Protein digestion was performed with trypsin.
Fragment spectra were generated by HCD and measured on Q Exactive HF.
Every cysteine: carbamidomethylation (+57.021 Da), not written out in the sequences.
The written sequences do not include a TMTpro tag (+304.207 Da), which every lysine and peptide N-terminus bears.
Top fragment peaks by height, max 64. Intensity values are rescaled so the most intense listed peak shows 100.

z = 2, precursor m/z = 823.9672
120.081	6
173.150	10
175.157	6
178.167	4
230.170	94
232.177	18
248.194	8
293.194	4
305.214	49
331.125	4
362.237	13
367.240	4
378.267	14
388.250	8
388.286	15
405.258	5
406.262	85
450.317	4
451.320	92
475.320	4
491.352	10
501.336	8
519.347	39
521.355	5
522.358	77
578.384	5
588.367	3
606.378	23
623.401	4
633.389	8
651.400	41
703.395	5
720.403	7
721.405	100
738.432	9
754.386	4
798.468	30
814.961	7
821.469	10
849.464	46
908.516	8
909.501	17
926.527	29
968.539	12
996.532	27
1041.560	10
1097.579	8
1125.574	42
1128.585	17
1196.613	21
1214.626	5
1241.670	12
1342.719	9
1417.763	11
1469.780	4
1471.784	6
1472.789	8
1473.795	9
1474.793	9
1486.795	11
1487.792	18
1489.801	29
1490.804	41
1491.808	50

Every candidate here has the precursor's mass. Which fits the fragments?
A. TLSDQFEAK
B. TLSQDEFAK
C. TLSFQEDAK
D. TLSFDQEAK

The answer is A. Match counts for b and y ions: 16 for A, 12 for B, 10 for C and 12 for D.

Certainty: 0.99
Peak identities: {"721.41": "b4", "451.32": "y1", "406.26": "b1", "522.36": "y2", "305.21": "tag ion", "849.46": "b5", "1125.57": "b7", "651.40": "y3", "519.35": "b2", "798.47": "y4", "926.53": "y5", "996.53": "b6", "606.38": "b3", "1196.61": "b8", "909.50": "y5-17", "1128.59": "y7", "378.27": "a1", "968.54": "a6", "1241.67": "y8", "491.35": "a2", "821.47": "a5", "1041.56": "y6", "501.34": "b2-18", "1097.58": "a7", "633.39": "y3-18", "908.52": "y5-18", "814.96": "p-18^2", "120.08": "F immonium", "703.40": "b4-18", "578.38": "a3", "331.13": "int(SDQ)", "588.37": "b3-18"}